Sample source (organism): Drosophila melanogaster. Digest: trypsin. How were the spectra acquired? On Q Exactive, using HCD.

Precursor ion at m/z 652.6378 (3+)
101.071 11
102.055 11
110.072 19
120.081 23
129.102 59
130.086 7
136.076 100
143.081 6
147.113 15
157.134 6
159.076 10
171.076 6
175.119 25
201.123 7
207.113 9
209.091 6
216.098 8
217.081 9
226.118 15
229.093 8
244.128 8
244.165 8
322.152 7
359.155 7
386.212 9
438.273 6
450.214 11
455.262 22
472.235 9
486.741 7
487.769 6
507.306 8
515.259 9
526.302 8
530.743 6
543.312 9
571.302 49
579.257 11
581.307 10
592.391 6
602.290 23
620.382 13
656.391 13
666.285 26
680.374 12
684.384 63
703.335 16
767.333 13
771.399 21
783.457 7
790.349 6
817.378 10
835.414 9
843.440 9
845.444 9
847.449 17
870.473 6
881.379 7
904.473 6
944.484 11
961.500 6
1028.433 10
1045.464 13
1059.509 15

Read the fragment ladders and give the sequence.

For the precursor at m/z 652.6378 in charge state 3+, the neutral mass is 1954.892 Da.

From a start of water plus a proton (19.018), the y ions read from the C-terminal end:
y1 175.119: +156.101 = R
y2 322.152: +147.033 = M(+15.99)
y3 450.214: +128.062 = Q
y4 579.257: +129.043 = E
y5 666.285: +87.028 = S
y6 767.333: +101.048 = T
y7 881.379: +114.046 = N
Beyond the last y ion, up to the whole peptide (MH+): 1074.52 = a gap of unknown composition

b series, reading in from the N-terminus, initial value a proton (1.007):
b ion 472.235: +471.228 = a gap of unknown composition
b ion 571.302: +99.067 = V
b ion 684.384: +113.082 = L/I
b ion 847.449: +163.065 = Y
b ion 904.473: +57.024 = G
b ion 961.500: +57.027 = G

From b 961.500, y 881.379 and the neutral mass: 114.03 = N

Partial sequence: [gap 471.228]VLYGGNNTSEQM(ox)R. I and L are not distinguished.

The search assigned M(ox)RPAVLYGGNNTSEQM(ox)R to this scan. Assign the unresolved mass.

The gap of 471.228 is M(ox)RPA, calculated 471.226.
The peptide's calculated mass is 1954.899 Da.

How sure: confident
Interpreted peaks:
* 101.071 = imm Q
* 102.055 = imm E
* 136.076 = imm Y
* 175.119 = y1
* 229.093 = int. GGN
* 322.152 = y2
* 386.212 = y3-CH4SO
* 450.214 = y3
* 472.235 = b4
* 507.306 = b5-CH4SO
* 515.259 = y4-CH4SO
* 571.302 = b5
* 579.257 = y4
* 602.290 = y5-CH4SO
* 656.391 = a6
* 666.285 = y5
* 684.384 = b6
* 703.335 = y6-CH4SO
* 767.333 = y6
* 817.378 = y7-CH4SO
* 847.449 = b7
* 881.379 = y7
* 904.473 = b8
* 961.500 = b9
* 1045.464 = y10-CH4SO